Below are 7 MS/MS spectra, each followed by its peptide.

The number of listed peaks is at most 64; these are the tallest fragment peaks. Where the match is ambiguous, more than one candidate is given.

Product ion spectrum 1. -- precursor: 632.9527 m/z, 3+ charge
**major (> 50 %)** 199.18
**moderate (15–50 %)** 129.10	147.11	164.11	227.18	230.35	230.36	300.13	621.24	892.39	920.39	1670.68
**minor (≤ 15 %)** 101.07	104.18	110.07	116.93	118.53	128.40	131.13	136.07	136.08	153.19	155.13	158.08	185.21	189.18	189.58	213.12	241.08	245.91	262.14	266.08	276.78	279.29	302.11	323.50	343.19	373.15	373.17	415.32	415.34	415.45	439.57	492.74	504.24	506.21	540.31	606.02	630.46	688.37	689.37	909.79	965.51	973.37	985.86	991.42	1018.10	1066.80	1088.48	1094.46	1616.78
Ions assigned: y1 +K 147.11; y2 +D 262.14; y4 +DE 506.21; y5 +D 621.24; y8 +GEI 920.39; y9 +A 991.42; y10 +P 1088.48; y16 1670.68; y17(2+) +L 892.39; b2 +IL 227.18; y1-18 129.10; y3-18 373.17; a2 199.18; H immonium 110.07
Ranking:
#1 ILEGDHGSPAGEIDDEDK (high, 99%)
Share of listed intensity explained: 47%; Cleavages seen: 9 of 17; Species: Mus musculus

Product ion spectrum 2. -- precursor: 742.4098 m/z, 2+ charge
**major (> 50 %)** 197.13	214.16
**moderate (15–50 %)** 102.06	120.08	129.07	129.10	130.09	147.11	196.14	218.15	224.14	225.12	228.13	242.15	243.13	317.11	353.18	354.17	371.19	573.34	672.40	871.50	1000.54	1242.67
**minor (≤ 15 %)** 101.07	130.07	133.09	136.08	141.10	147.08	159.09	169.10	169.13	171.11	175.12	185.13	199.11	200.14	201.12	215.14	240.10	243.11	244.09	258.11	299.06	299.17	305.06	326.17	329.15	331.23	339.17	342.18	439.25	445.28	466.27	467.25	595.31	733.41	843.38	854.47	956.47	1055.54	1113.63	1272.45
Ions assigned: y1 +K 147.11; y2 +A 218.15; y3 +I 331.23; y4 +N 445.28; y5 +Q 573.34; y6 +V 672.40; y8 +QA 871.50; y9 +E 1000.54; y10 +L 1113.63; y11 +E 1242.67; b2 +QI 242.15; b3 +E 371.19; y1-18 129.10; y1-17 130.09; y2-18 200.14; y2-17 201.12; y8-17 854.47; b2-18 224.14; b2-17 225.12; b3-18 353.18; b3-17 354.17; b4-18 466.27; b4-17 467.25; b5-18 595.31; a1 101.07; a2 214.16; parent-18(2+) 733.41; internal AV 171.11; internal IA 185.13; internal IE-28 215.14; internal VQ 228.13; internal EQ-18 240.10; internal QN 243.11; internal IE 243.13; internal EQ 258.11; internal QAV 299.17; internal EQA 329.15; internal VQN 342.18; E immonium 102.06
Ranking:
#1 QIELEQAVQNIAK (high, 99%)
Share of listed intensity explained: 74%; Cleavages seen: 10 of 12; Species: Mus musculus

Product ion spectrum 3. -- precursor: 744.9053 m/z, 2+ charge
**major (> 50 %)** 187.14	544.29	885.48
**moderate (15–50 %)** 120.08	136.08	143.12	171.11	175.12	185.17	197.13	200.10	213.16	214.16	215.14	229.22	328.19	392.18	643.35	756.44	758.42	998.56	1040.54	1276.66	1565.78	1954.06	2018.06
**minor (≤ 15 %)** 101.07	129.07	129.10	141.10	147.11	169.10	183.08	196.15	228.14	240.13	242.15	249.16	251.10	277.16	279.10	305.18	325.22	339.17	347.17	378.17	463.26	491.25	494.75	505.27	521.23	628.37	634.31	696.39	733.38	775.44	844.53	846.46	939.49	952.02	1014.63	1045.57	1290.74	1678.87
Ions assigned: y1 +R 175.12; y5 544.29; y6 +V 643.35; y7 +I 756.44; y8 +E 885.48; y9 +L 998.56; y11 +DY 1276.66; b2 +LV 213.16; b3 +D 328.19; b4 +Y 491.25; b6 +LE 733.38; b7 +I 846.46; a2 185.17; a4 463.26; internal VP 197.13; internal YL-28 249.16; internal DY-28 251.10; internal YL 277.16; internal DY 279.10; internal VDY 378.17; internal DYL 392.18; internal DYLE 521.23; Y immonium 136.08
Ranking:
#1 LVDYLEIVPNTGR (high, 99%)
Share of listed intensity explained: 51%; Cleavages seen: 8 of 12; Species: Mus musculus

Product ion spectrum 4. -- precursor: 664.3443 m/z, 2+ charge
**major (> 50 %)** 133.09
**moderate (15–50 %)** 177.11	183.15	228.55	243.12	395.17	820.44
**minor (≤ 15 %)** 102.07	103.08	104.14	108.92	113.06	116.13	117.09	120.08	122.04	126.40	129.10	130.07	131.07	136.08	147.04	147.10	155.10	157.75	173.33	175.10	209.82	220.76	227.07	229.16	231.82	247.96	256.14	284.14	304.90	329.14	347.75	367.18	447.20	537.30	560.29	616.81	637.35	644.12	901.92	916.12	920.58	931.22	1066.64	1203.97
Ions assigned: y4 537.30; y6 +PW 820.44; b3 +[Gln->pyro-Glu]-QWP 395.17; y1-18 129.10; a3 367.18; Y immonium 136.08
Ranking:
#1 [Gln->pyro-Glu]-QWPIPWYLNK (fairly high, 90%)
Share of listed intensity explained: 18%; Cleavages seen: 3 of 9; Species: Mus musculus

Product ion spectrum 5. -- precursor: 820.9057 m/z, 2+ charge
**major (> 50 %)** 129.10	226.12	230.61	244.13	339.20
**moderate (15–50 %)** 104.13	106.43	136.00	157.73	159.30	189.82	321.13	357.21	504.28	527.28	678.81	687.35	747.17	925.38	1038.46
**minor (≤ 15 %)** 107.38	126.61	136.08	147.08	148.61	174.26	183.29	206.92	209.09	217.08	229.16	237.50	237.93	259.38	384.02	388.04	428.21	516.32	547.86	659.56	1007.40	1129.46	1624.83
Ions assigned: y7 925.38; y8 +I 1038.46; b2 +DK 244.13; b3 +L 357.21; b4 +F 504.28; y1-18 129.10; b2-18 226.12; b3-18 339.20
Ranking:
#1 DKLFVINEVC[Carbamidomethyl]EM[Oxidation]K (fairly high, 90%)
Share of listed intensity explained: 39%; Cleavages seen: 5 of 12; Species: Mus musculus

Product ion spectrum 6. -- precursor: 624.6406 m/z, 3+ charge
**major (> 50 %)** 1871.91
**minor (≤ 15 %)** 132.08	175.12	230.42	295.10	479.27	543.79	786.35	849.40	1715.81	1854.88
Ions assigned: y1 +R 175.12; y7(2+) 479.27; y8(2+) +E 543.79; y14 1715.81; b7 786.35; b14(2+) 849.40; parent 1871.91
Ranking:
#1 RNGNQSEERQLQQER (fairly high, 90%)
Share of listed intensity explained: 87%; Cleavages seen: 4 of 14

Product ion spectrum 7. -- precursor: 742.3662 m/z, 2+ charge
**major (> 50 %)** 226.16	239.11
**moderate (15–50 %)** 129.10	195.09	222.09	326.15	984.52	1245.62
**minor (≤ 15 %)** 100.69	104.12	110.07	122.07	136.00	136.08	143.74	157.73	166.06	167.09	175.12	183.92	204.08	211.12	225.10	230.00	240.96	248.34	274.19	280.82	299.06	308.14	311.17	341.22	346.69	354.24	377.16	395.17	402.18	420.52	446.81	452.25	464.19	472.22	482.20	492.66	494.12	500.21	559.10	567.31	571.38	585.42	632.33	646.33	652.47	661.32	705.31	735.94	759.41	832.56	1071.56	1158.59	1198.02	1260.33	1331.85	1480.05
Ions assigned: y1 +R 175.12; y2 +V 274.19; y6 646.33; y7 +L 759.41; y9 +PQ 984.52; y10 +S 1071.56; y11 +S 1158.59; y12 +S 1245.62; b2 +TH 239.11; b3 +S 326.15; b5 +SS 500.21; b3-18 308.14; b4-18 395.17; b5-18 482.20; a2 211.12; a5 472.22; internal HS 225.10; H immonium 110.07
Ranking:
#1 THSSSPQLNGSNVR (high, 99%)
Share of listed intensity explained: 50%; Cleavages seen: 8 of 13; Species: Mus musculus

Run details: organism=Mus musculus. The enzyme used for digestion was trypsin. Instrument | Q Exactive HF. Processing: isotope clusters collapsed and converted to charge 1; other peaks left as measured.